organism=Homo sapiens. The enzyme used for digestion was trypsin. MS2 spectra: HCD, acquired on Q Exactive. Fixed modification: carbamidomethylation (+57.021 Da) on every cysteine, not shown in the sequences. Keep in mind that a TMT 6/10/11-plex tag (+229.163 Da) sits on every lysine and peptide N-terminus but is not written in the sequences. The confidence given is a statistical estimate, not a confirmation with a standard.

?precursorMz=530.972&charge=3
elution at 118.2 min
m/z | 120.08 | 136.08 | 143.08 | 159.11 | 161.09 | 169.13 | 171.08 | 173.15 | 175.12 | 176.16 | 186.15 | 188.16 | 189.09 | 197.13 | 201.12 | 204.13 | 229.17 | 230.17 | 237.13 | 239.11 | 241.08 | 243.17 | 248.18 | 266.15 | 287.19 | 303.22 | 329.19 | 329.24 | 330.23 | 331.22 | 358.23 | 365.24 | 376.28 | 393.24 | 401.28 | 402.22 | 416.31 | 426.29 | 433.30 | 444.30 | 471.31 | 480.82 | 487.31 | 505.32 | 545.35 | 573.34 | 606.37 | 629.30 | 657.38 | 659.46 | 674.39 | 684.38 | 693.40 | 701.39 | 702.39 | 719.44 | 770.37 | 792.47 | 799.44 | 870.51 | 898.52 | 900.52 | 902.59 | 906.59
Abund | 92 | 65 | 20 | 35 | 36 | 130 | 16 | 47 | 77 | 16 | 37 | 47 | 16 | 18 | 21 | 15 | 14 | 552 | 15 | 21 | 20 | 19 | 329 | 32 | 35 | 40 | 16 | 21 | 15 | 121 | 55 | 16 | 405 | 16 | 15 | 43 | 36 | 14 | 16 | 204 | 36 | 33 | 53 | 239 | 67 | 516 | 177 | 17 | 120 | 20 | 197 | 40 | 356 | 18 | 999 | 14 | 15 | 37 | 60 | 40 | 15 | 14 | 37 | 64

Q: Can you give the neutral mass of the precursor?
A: Mass (neutral) 1589.894 Da, computed as (m/z − 1.00728) × 3.

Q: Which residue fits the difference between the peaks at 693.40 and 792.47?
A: Gap of 99.07 observed, consistent with residue mass 99.07 for valine (V).

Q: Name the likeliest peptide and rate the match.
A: TLEEPVSTEK [99%]

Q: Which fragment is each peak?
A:
161.09: int(ST-CO)
169.13: int(PV-CO)
171.08: int(ST-H2O)
189.09: int(ST)
197.13: int(PV)
230.17: intact tag
303.22: a1
331.22: b1
376.28: y1
416.31: a2
426.29: b2-H2O
444.30: b2
487.31: y2-H2O
505.32: y2
545.35: a3
573.34: b3
606.37: y3
674.39: a4
684.38: b4-H2O
693.40: y4
702.39: b4
792.47: y5
799.44: b5
870.51: a6
898.52: b6

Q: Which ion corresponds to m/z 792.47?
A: What appears at m/z 792.47 is y5, namely the last 5 residues (VSTEK), charge 1+.